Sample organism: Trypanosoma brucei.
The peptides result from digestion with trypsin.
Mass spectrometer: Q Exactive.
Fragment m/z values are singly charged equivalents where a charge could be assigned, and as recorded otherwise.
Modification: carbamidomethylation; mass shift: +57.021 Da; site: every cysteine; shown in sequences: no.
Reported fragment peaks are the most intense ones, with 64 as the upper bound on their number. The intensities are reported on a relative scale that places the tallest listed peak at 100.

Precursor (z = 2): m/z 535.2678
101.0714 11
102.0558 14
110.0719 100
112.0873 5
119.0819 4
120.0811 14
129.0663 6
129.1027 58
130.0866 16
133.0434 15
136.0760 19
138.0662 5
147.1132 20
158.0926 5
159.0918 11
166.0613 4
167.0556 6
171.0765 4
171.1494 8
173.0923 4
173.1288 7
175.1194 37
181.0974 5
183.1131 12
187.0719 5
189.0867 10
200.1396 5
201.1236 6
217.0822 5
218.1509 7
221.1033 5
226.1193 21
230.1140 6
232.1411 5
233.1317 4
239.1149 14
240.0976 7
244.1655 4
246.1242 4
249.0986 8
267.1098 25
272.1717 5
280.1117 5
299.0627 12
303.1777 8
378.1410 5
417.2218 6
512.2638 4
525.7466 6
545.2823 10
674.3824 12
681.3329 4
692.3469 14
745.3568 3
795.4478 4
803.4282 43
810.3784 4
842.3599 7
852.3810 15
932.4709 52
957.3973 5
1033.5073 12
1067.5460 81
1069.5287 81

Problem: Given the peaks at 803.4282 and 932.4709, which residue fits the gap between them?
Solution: Gap: 129.0427 | Match: glutamate (E) | Residue mass: 129.0426

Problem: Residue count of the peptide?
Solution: Its length is 9 residues.

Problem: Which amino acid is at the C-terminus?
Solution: R = arginine.

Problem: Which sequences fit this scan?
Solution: HEESGELIR
P(correct): 99%

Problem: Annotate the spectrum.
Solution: y1 at 175.1194, y6 at 674.3824, y7 at 803.4282, y8 at 932.4709, b2 at 267.1098, y1-NH3 at 158.0926, b2-H2O at 249.0986, b3-H2O at 378.1410, a2 at 239.1149, prec at 1069.5287, imm E at 102.0558, imm H at 110.0719, imm R-NH3 at 112.0873